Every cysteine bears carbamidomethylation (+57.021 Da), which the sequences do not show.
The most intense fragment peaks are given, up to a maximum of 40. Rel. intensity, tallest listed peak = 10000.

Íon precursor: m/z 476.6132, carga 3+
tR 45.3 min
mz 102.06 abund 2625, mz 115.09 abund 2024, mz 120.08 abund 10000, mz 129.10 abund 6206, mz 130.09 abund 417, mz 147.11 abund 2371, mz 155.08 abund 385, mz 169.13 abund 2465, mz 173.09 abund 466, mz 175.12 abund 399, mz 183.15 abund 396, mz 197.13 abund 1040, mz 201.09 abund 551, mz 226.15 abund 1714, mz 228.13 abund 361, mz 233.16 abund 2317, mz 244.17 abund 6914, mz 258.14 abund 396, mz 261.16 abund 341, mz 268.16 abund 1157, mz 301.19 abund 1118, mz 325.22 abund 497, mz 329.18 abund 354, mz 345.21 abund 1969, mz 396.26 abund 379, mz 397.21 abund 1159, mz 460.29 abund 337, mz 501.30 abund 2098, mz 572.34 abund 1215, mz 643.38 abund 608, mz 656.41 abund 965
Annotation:
* 147.11 = y1 +K
* 244.17 = y2 +P
* 345.21 = y3 +T
* 501.30 = y5 +GV
* 572.34 = y6 +A
* 643.38 = y7 +A
* 261.16 = b2 +FL
* 656.41 = b6
* 129.10 = y1-H2O
* 130.09 = y1-NH3
* 226.15 = y2-H2O
* 233.16 = a2
* 169.13 = internal PV-CO
* 173.09 = internal AE-CO
* 197.13 = internal PV
* 201.09 = internal AE
* 228.13 = internal AGV
* 258.14 = internal GVT
* 268.16 = internal PVA
* 325.22 = internal KPV
* 329.18 = internal AGVT
* 396.26 = internal KPVA
* 397.21 = internal PVAE
* 102.06 = imm. E
* 120.08 = imm. F
Matches: {"FLKPVAEAAGVTPK": "99%"}
Modified residues: none
Calculated mass: 1426.8184 Da
Error: -0.4 ppm
Cleavages seen: 8 of 13
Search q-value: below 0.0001
Neutral mass: 1426.818 Da
Order taken from the database: F1-L2, K3-A6, G10-V11

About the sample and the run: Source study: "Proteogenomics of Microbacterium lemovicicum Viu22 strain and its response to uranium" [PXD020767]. The origin of the sample is Microbacterium sp. LEw-1055. Sample conditions: strain: Viu22. Peptides were produced with trypsin as the protease. Spectrometer: Q Exactive HF.